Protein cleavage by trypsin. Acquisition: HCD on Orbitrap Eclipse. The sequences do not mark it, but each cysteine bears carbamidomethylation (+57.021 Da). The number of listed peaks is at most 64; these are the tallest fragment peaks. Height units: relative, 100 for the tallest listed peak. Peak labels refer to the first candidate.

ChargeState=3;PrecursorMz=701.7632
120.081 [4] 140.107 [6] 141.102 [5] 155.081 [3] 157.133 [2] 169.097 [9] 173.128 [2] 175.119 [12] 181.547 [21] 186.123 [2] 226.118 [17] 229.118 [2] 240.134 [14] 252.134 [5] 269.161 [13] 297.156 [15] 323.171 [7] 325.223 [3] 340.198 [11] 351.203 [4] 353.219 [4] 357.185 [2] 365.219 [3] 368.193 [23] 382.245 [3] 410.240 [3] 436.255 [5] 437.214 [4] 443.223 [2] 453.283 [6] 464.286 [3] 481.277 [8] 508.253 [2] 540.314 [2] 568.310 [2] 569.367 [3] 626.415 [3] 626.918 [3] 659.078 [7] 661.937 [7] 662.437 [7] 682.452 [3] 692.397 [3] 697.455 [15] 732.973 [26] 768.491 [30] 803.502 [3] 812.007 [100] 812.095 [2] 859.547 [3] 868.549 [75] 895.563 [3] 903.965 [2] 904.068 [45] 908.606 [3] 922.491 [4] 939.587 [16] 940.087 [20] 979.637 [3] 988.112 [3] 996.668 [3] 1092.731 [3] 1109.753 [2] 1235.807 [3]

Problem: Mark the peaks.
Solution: 175.119 = y1; 996.668 = y9; 1109.753 = y10; 626.415 = y12^2; 661.937 = y13^2; 697.455 = y14^2; 732.973 = y15^2; 768.491 = y16^2; 812.007 = y17^2; 868.549 = y18^2; 904.068 = y19^2; 939.587 = y20^2; 988.112 = y21^2; 659.078 = y21^3; 226.118 = b3; 297.156 = b4; 368.193 = b5; 481.277 = b6; 568.310 = b7; 908.606 = y8-NH3; 979.637 = y9-NH3; 1092.731 = y10-NH3; 859.547 = y18-H2O^2; 895.563 = y19-NH3^2; 269.161 = a4; 340.198 = a5; 453.283 = a6; 540.314 = a7; 141.102 = internal-PA-CO; 155.081 = internal-GP; 169.097 = internal-PA; 240.134 = internal-PAA; 353.219 = internal-PAAL; 626.918 = y12^2 13C; 662.437 = y13^2 13C; 940.087 = y20^2 13C

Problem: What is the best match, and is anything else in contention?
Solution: AGPAALSAAAAAALAAALLLLRR (confidence 99%)